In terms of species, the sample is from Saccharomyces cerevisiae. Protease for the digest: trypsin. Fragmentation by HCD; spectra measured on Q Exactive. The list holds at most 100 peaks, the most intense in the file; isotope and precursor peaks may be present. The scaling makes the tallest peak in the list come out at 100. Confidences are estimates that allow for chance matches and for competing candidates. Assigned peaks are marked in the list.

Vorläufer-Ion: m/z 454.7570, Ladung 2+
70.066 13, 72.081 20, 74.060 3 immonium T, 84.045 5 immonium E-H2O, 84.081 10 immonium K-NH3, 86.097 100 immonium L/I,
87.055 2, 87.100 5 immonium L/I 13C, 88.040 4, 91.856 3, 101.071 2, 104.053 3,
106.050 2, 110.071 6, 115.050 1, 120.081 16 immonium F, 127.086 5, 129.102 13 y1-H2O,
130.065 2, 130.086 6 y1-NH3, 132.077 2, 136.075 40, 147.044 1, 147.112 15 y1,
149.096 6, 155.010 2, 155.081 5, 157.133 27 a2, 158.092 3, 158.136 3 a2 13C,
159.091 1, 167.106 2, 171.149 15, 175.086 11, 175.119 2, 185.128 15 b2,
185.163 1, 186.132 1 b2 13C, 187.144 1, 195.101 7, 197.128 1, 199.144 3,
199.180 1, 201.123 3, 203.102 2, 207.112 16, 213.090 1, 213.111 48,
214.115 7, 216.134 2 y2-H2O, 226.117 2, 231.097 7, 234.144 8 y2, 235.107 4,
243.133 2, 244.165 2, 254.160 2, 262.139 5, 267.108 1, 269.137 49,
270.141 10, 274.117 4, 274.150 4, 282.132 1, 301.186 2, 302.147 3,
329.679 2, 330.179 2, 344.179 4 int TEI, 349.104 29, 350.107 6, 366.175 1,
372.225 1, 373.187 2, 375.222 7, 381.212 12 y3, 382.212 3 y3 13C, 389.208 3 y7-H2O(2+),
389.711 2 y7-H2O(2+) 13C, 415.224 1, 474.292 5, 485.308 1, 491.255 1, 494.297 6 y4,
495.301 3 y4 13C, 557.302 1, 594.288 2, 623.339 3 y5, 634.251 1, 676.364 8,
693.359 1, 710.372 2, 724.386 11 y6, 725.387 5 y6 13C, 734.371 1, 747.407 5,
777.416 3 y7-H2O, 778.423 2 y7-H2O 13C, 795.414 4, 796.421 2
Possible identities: {"LATEIFSK": "possible", "LATELFSK": "possible"}